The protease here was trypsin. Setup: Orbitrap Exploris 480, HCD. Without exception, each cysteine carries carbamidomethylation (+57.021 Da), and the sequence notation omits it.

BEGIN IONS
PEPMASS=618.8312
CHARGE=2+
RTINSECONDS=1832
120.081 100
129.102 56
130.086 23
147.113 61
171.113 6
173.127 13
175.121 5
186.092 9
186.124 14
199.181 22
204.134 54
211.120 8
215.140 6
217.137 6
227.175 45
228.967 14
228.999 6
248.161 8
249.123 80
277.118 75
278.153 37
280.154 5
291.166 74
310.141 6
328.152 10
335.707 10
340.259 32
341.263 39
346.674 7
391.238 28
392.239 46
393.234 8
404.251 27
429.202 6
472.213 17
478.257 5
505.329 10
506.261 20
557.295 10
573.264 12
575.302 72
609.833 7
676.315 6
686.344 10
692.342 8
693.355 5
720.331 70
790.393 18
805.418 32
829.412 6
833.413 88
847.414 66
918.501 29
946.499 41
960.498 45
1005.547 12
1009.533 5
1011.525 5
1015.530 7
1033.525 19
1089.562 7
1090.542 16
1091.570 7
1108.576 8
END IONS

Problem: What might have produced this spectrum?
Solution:
1) AREDTFILSGK | 99%

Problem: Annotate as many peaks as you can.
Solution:
  120.081 immonium F
  129.102 y1-H2O
  130.086 y1-NH3
  147.113 y1
  186.124 y2-H2O
  204.134 y2
  211.120 b2-NH3
  291.166 y3
  404.251 y4
  472.213 b4
  573.264 b5
  609.833 precursor-H2O^2+
  720.331 b6
  805.418 a7
  833.413 b7
  918.501 a8
  946.499 b8
  1015.530 b9-H2O
  1033.525 b9
  1090.542 b10
Likely also present: FEIGSQPTETK, 2+, precursor 618.81. Ions: y2 248.161, b2 277.118, y5 575.302, y7 790.393, y8 847.414, y9 960.498